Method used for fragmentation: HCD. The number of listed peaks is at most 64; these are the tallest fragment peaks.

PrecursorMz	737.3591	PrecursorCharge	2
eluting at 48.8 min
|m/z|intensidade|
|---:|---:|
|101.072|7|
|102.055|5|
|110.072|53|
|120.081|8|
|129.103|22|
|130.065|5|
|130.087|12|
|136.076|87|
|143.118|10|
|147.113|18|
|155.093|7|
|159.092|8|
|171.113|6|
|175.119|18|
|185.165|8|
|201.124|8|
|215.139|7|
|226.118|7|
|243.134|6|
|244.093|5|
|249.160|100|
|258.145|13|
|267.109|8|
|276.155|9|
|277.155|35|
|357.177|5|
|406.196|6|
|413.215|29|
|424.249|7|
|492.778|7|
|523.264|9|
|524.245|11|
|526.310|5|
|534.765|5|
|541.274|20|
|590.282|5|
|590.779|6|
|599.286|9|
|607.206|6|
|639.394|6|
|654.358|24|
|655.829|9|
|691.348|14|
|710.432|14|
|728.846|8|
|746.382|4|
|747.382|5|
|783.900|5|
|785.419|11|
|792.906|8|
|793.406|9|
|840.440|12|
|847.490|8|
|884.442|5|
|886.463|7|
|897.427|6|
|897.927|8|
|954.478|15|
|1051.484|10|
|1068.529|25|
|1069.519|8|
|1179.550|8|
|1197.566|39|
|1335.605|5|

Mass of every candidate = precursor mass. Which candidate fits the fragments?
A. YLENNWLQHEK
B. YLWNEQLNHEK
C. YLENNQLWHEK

A (YLENNWLQHEK). The counts of b and y ions that match are 14 for A, 8 for B and 12 for C.

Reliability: 0.99
Peaks accounted for: 147.113 [y1], 276.155 [y2], 413.215 [y3], 541.274 [y4], 654.358 [y5], 840.440 [y6], 954.478 [y7], 1068.529 [y8], 534.765 [y8^2], 1197.566 [y9], 599.286 [y9^2], 655.829 [y10^2], 277.155 [b2], 406.196 [b3], 129.103 [y1-H2O], 130.087 [y1-NH3], 258.145 [y2-H2O], 523.264 [y4-H2O], 524.245 [y4-NH3], 1179.550 [y9-H2O], 590.282 [y9-H2O^2], 590.779 [b9-H2O^2], 249.160 [a2], 728.846 [parent-NH3^2], 215.139 [int LE-CO], 243.134 [int LE], 244.093 [int EN], 267.109 [int HE], 357.177 [int LEN], 101.072 [imm Q], 102.055 [imm E], 110.072 [imm H], 136.076 [imm Y], 159.092 [imm W]